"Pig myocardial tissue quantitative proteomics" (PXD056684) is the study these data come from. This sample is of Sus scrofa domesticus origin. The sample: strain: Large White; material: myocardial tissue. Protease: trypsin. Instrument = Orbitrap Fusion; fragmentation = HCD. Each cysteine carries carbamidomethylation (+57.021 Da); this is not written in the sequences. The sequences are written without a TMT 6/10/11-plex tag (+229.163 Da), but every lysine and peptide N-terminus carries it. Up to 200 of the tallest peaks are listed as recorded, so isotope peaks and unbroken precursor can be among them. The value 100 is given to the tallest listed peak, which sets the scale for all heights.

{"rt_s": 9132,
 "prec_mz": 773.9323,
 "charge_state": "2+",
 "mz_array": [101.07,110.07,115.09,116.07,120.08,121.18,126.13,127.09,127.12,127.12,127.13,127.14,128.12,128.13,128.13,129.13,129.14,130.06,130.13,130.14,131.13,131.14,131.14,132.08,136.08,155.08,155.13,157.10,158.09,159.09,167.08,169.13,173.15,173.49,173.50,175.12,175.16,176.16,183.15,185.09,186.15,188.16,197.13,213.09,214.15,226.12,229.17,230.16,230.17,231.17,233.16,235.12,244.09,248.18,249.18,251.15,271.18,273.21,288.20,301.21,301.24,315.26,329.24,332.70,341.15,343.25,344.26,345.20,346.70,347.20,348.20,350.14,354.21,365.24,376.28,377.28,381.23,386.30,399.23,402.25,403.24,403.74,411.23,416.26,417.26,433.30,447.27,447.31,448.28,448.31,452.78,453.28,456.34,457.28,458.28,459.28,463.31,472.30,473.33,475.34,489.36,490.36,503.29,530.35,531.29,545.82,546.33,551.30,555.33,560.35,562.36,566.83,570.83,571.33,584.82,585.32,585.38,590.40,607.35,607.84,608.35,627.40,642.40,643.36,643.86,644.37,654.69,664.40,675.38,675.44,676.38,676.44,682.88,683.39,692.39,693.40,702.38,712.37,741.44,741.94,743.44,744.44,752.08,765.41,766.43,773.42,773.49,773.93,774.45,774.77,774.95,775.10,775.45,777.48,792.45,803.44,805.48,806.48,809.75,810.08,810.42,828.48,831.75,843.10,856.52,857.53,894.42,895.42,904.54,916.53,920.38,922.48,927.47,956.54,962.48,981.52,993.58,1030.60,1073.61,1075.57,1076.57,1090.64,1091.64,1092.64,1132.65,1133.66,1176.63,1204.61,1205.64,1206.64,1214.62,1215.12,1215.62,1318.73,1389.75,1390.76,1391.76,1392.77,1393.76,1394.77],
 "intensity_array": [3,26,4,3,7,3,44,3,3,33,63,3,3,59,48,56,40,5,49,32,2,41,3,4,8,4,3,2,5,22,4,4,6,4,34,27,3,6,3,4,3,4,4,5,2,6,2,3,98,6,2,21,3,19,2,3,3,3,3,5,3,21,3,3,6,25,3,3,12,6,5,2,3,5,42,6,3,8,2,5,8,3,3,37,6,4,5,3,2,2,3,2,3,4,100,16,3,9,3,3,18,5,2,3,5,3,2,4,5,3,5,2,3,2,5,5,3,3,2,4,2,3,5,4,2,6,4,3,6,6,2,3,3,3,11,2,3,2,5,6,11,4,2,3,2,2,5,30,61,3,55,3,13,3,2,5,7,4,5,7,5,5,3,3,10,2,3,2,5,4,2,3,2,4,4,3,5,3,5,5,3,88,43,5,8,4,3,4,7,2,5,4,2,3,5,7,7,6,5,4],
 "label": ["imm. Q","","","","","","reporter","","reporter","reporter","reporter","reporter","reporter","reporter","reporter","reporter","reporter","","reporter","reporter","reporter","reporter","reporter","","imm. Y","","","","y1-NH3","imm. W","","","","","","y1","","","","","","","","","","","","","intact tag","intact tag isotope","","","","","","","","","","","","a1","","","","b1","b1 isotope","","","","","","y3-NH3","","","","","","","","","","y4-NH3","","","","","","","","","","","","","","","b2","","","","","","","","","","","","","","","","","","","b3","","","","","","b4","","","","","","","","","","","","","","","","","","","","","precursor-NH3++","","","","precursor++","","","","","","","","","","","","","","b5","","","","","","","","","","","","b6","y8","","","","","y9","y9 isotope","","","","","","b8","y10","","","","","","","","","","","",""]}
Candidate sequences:
* IELGWQYGPVR | high, 99%
Formula: C70[13C]4H112N17[15N]O18; Calculated monoisotopic mass: 1545.8507 Da; Bond coverage: 8 of 10; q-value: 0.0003; Order not shown by the fragments: Y7-G8, P9-V10
Probably co-isolated: LDPHLVLDQLR [z=2] - y2 288.20, y3 416.26, b2 458.28, y4 531.29, b3 555.33, y5 644.37, b4 692.39, y6 743.44, b5 805.48, y7 856.52, b6 904.54, y8 993.58, y9 1090.64, b8 1132.65